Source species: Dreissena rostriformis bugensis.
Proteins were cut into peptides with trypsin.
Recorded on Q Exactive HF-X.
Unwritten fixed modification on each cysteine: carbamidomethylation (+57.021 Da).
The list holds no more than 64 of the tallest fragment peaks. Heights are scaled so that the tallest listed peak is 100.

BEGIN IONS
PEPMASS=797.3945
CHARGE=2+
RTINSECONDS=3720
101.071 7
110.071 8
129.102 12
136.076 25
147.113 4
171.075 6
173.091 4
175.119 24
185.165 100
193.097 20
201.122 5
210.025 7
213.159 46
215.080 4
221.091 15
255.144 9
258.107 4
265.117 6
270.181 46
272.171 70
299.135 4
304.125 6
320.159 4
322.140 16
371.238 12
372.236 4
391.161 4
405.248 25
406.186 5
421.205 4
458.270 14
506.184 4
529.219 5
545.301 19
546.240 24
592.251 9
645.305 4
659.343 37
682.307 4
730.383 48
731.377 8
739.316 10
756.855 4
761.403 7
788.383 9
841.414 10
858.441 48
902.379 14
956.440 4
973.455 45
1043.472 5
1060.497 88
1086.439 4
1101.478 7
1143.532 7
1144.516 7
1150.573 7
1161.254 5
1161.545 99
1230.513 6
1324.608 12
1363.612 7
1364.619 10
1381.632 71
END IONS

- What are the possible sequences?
  LVGYTSDQANSSVPR
Confidence: confident, 99%
Not ruled out: -

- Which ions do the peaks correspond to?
  - y1, 175.119
- y2, 272.171
- y3, 371.238
- y4, 458.270
- y5, 545.301
- y6, 659.343
- y7, 730.383
- y8, 858.441
- y9, 973.455
- y10, 1060.497
- y11, 1161.545
- y12, 1324.608
- y13, 1381.632
- b2, 213.159
- b3, 270.181
- y2-NH3, 255.144
- y8-NH3, 841.414
- y8-NH3++, 421.205
- y9-NH3, 956.440
- y10-NH3, 1043.472
- y11-H2O, 1143.532
- y11-NH3, 1144.516
- y13-H2O, 1363.612
- y13-NH3, 1364.619
- y13-H2O++, 682.307
- a2, 185.165
- parent-H2O++, 788.383
- int(GY-CO), 193.097
- int(GY), 221.091
- int(YT), 265.117
- int(VGY), 320.159
- int(GYT), 322.140
- imm. Q, 101.071
- imm. Y, 136.076

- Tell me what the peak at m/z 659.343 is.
  m/z 659.343 represents y6, namely the last 6 residues (NSSVPR), charge 1+.

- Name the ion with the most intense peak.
  The ion at m/z 185.165 is a2, corresponding to the first 2 residues (LV), charge 1+, minus CO.